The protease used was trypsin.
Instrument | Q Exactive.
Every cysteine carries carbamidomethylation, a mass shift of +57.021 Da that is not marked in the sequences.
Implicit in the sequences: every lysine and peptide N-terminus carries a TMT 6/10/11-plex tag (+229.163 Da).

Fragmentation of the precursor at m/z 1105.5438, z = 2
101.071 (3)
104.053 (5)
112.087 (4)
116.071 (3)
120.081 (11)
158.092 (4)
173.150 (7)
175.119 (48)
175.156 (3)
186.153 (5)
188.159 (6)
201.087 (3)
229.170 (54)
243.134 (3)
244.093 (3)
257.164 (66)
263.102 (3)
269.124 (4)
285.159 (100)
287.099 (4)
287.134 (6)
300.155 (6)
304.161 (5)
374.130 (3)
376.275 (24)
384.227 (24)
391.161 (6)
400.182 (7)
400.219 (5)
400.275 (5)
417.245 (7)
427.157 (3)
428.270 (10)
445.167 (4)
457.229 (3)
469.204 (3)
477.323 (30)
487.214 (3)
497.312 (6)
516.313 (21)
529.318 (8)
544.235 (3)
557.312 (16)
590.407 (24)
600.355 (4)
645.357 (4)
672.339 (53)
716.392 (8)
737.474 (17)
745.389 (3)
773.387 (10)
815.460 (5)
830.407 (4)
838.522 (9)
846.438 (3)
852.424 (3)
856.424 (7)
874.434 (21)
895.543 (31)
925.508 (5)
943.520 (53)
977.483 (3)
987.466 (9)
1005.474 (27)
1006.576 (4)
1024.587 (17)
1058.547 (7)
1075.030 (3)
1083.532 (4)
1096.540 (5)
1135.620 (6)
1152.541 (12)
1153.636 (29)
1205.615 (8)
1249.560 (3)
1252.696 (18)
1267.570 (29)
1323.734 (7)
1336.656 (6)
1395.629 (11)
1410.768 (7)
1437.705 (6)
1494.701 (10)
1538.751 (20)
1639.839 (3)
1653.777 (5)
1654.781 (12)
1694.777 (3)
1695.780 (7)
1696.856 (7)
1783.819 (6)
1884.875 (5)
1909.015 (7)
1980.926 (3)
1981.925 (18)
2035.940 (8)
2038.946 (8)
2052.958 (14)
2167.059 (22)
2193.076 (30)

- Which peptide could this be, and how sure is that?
  PTEDTTMFDQVAEVIER (99%)

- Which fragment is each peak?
  y1 175.119
y2 304.161
y3 417.245
y4 516.313
y5 645.357
y6 716.392
y7 815.460
y8 943.520
y9 1058.547
y10 1205.615
y11 1336.656
y12 1437.705
y13 1538.751
y14 1653.777
b2 428.270
b3 557.312
b4 672.339
b5 773.387
b6 874.434
b7 1005.474
b8 1152.541
b9 1267.570
b10 1395.629
b11 1494.701
b13 1694.777
y1-NH3 158.092
y2-NH3 287.134
y3-NH3 400.219
y8-H2O 925.508
b6-H2O 856.424
b7-H2O 987.466
b9-H2O 1249.560
a2 400.275
a3 529.318
a5 745.389
a6 846.438
a7 977.483
precursor-H2O²⁺ 1096.540
internal VAE 300.155
internal FDQ 391.161
Imm-Q 101.071
Imm-M 104.053
Imm-R-NH3 112.087
Imm-F 120.081

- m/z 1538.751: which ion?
  Peak at m/z 1538.751, assigned y13: the last 13 residues (TTMFDQVAEVIER), charge 1+.